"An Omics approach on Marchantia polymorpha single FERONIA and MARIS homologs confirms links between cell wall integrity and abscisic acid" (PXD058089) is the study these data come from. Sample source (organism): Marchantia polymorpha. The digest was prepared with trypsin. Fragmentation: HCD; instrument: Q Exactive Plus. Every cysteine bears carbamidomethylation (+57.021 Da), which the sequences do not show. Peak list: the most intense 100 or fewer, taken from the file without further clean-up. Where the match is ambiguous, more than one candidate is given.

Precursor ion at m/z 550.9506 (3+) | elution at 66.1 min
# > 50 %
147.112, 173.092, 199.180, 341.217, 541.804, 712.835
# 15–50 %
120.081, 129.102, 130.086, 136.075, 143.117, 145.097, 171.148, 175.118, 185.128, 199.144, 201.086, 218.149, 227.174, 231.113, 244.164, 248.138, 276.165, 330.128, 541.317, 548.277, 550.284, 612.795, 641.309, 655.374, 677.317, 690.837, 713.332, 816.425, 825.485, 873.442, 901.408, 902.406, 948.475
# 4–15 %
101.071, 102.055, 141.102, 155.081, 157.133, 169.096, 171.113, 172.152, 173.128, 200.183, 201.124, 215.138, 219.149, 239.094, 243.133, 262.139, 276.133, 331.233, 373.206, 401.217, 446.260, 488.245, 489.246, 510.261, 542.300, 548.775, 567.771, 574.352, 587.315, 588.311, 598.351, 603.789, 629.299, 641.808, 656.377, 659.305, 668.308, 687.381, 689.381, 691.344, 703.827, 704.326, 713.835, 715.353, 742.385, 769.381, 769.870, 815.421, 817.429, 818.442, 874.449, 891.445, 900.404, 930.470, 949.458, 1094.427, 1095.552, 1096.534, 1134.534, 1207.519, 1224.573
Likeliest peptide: ILAEEFGW[+15.9949]DKDLAK (confidence 90%)
Molecular formula: C76H115N17O24 | Matched intensity: 39% | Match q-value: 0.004 | Protein match: Tr-type G domain-containing protein (AXG93_1040s1360, A0A176VGF7) | Protein positions: 619-632 | Observed mass: 1649.830 Da
What each peak is: imm. E (102.055), imm. F (120.081), y1-H2O (129.102), y1-NH3 (130.086), y1 (147.112), a2 (199.180), a2 isotope (200.183), y2-NH3 (201.124), y2 (218.149), b2 (227.174), int AEE (330.128), y3 (331.233), y4 (446.260), y9^2+ (548.277), y9^2+ isotope (548.775), y5 (574.352), y10-H2O^2+ (603.789), y10^2+ (612.795), y11-H2O^2+ (668.308), y11^2+ (677.317), y6 (689.381), y12-H2O^2+ (703.827), y12-H2O^2+ isotope (704.326), y12^2+ (712.835), y12^2+ isotope (713.332), y12^2+ 2nd isotope (713.835), y13^2+ (769.381), y7-H2O (873.442), y7-H2O isotope (874.449), y7 (891.445), y8-H2O (930.470), y8 (948.475), y9 (1095.552)